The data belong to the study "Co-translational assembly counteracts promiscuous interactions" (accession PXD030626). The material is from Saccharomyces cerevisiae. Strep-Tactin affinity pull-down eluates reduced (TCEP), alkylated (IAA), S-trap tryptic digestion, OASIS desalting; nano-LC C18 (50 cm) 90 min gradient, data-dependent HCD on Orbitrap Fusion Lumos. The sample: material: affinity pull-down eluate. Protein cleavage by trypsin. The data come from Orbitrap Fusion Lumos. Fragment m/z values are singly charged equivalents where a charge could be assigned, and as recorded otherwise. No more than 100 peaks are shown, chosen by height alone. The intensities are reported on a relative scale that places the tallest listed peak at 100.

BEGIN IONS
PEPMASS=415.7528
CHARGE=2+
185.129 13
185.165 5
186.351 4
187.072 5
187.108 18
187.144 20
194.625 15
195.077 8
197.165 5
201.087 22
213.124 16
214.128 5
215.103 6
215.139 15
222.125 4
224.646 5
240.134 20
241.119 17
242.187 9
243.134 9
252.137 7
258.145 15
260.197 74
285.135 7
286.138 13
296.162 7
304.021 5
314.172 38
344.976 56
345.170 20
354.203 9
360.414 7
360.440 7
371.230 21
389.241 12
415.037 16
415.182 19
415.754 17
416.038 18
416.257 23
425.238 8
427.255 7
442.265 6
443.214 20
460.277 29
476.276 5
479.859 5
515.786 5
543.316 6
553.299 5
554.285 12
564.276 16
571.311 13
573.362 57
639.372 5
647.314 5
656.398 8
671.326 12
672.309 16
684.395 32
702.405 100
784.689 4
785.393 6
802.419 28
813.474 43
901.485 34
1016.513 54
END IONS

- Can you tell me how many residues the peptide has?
  Peptide length = 7 residues.

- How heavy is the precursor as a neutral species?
  From (m/z − 1.00728) × 2 we get 829.491 Da.

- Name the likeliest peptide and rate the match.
  KELAELK
Estimated confidence: 0.99

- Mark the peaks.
  260.20 -> y2, 389.24 -> y3, 460.28 -> y4, 573.36 -> y5, 702.41 -> y6, 258.15 -> b2, 371.23 -> b3, 442.27 -> b4, 571.31 -> b5, 684.40 -> b6, 242.19 -> y2-H2O, 240.13 -> b2-H2O, 241.12 -> b2-NH3, 354.20 -> b3-NH3, 425.24 -> b4-NH3, 213.12 -> b4-NH3^2, 553.30 -> b5-H2O, 554.29 -> b5-NH3, 543.32 -> a5, 656.40 -> a6, 415.75 -> parent^2, 185.13 -> int LA, 201.09 -> int AE, 215.14 -> int EL-CO, 243.13 -> int EL, 296.16 -> int ELA-H2O, 314.17 -> int ELA, 427.26 -> int LAEL, 443.21 -> int ELAE

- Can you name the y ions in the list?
  y2, y3, y4, y5 and y6.

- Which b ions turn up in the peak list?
  b2, b3, b4, b5 and b6.

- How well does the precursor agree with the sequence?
  m/z (calc) = 415.7527; error = +0.2 ppm.